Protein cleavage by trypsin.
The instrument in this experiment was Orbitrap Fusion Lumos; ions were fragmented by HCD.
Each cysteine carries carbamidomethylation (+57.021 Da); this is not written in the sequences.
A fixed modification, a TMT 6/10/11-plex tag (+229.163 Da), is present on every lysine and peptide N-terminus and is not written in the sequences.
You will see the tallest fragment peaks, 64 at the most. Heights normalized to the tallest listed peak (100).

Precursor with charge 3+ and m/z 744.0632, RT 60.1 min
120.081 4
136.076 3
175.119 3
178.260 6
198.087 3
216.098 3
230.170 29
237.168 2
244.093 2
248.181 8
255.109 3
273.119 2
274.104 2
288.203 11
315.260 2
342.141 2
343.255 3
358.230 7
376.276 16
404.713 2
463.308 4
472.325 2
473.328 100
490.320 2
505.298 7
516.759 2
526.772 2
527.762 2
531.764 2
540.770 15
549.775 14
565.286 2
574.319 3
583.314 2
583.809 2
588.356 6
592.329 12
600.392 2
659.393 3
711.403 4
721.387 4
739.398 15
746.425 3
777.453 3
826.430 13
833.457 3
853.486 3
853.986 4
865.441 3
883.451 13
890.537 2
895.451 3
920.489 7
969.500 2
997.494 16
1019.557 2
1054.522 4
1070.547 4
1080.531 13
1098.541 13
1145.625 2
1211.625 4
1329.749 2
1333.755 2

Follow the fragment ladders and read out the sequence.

In neutral form, the 3+ precursor at m/z 744.0632 has a mass of 2229.168 Da.

y series, C-terminal end first, starting from the mass of water plus a proton (19.018):
y1 376.276: +357.258 = K(+229.16)
y2 473.328: +97.052 = P
y3 588.356: +115.028 = D
y4 659.393: +71.037 = A
y5 746.425: +87.032 = S
y6 833.457: +87.032 = S
y7 920.489: +87.032 = S
y8 1019.557: +99.068 = V
How far from the last y ion to MH+? 1210.62 = a gap, not read here

b series, reading in from the N-terminus, initial value a proton (1.007):
b1 358.230: +357.223 = Q with the terminal +229.16
b2 505.298: +147.068 = F
b3 592.329: +87.031 = S
b4 739.398: +147.069 = F
b5 826.430: +87.032 = S
b6 883.451: +57.021 = G
b7 997.494: +114.043 = N
b8 1098.541: +101.047 = T
b9 1211.625: +113.084 = L/I

The matched sequence, QFSFSGNTLVSSSADPK, has a theoretical mass of 2229.168 Da. Telling L from I takes more than these masses.

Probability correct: 99%
Labelled peaks:
120.081,F immonium
198.087,int. NT-H2O
216.098,int. NT
230.170,intact tag
237.168,y2++
255.109,int. GNT-H2O
273.119,int. GNT
274.104,int. SAD
358.230,b1
376.276,y1
473.328,y2
505.298,b2
574.319,b3-H2O
588.356,y3
592.329,b3
659.393,y4
711.403,a4
721.387,b4-H2O
739.398,b4
746.425,y5
826.430,b5
833.457,y6
865.441,b6-H2O
883.451,b6
920.489,y7
969.500,a7
997.494,b7
1019.557,y8
1070.547,a8
1080.531,b8-H2O
1098.541,b8
1211.625,b9